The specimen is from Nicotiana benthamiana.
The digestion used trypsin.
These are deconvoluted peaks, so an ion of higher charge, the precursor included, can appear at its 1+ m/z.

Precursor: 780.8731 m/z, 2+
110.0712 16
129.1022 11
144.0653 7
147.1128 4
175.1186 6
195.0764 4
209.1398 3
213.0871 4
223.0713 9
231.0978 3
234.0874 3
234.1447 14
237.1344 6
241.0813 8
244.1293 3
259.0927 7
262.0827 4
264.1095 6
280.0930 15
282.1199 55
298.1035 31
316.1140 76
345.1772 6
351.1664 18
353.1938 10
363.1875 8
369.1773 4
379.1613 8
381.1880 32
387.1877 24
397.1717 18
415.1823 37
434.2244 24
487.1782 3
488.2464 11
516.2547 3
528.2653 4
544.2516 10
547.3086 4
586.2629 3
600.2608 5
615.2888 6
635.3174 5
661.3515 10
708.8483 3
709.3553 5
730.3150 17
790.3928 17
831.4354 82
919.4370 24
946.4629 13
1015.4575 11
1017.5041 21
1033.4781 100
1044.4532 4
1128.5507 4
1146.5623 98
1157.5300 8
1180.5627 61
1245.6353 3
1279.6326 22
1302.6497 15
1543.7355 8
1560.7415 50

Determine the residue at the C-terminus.
Arginine, i.e. R.

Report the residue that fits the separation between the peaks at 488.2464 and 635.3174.
The two peaks differ by 147.0710; this matches phenylalanine (F), residue mass 147.0684.

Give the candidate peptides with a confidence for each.
SGHVYADPVFPSER 0.99

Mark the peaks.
[(175.1186, "y_1"), (488.2464, "y_4"), (635.3174, "y_5"), (831.4354, "y_7"), (946.4629, "y_8"), (1017.5041, "y_9"), (1180.5627, "y_10"), (1279.6326, "y_11"), (708.8483, "y_12++"), (282.1199, "b_3"), (381.1880, "b_4"), (544.2516, "b_5"), (615.2888, "b_6"), (730.3150, "b_7"), (264.1095, "b_3-H2O"), (353.1938, "a_4"), (516.2547, "a_5"), (1560.7415, "prec"), (110.0712, "imm H")]

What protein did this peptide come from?
Uncharacterized protein LOC104215169 (LOC104215169, A0A1U7VMX9, Nicotiana sylvestris), residues 539 to 552; number of other genes with the same peptide: 1.